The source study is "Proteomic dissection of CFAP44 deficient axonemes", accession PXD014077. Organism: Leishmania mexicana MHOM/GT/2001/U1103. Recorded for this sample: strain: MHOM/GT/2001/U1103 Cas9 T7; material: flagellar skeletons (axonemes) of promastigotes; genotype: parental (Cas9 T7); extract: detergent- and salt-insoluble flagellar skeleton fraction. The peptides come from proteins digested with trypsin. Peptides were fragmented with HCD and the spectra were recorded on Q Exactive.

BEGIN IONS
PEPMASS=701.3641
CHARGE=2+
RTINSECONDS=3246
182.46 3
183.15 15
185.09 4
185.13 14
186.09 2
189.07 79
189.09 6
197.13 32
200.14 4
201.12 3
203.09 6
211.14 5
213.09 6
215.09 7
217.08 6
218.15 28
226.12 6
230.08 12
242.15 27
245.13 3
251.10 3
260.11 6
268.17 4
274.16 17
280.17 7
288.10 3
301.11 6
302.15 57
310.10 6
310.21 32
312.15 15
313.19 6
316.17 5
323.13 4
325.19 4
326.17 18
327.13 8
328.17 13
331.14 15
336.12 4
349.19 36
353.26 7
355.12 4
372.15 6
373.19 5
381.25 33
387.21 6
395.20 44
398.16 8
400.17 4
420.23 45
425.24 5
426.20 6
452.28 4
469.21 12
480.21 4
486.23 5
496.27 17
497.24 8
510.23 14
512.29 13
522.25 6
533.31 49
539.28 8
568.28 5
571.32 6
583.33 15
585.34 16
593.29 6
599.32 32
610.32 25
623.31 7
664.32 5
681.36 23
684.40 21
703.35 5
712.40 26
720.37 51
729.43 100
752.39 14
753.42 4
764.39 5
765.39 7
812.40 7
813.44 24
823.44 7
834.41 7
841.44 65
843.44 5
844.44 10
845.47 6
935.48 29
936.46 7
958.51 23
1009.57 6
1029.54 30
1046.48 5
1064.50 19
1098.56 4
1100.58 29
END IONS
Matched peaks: 189.07 = b2; 200.14 = y2-H2O; 201.12 = y2-NH3; 218.15 = y2; 242.15 = int(GIA); 274.16 = a3; 301.11 = int(AND); 302.15 = b3; 310.21 = int(PVL); 312.15 = int(DPV); 313.19 = int(GIAA); 316.17 = int(LAM); 327.13 = int(NDP); 349.19 = y3; 372.15 = int(AAND); 373.19 = b4; 381.25 = int(PVLA); 387.21 = int(LAMA); 398.16 = int(ANDP); 420.23 = y4; 425.24 = int(DPVL); 426.20 = int(NDPV); 512.29 = int(PVLAM); 533.31 = y5; 583.33 = int(PVLAMA); 712.40 = y7-NH3; 729.43 = y7; 958.51 = y9; 1029.54 = y10; 1100.58 = y11
Peptide matches: {"MGIAANDPVLAMAK": 0.99}
Modifications: none; Molecular formula: C60H104N16O18S2; Bond coverage: 9 of 13; Organism: Leishmania mexicana
Further peaks fit a co-eluting peptide: EREALLEPVETNPLDYGR/3 at m/z 701.02, with 395.20 = y3; 486.23 = b4; 510.23 = y4; 599.32 = b5; 623.31 = y5; 720.37 = y6; 834.41 = y7; 841.44 = b7; 1064.50 = y9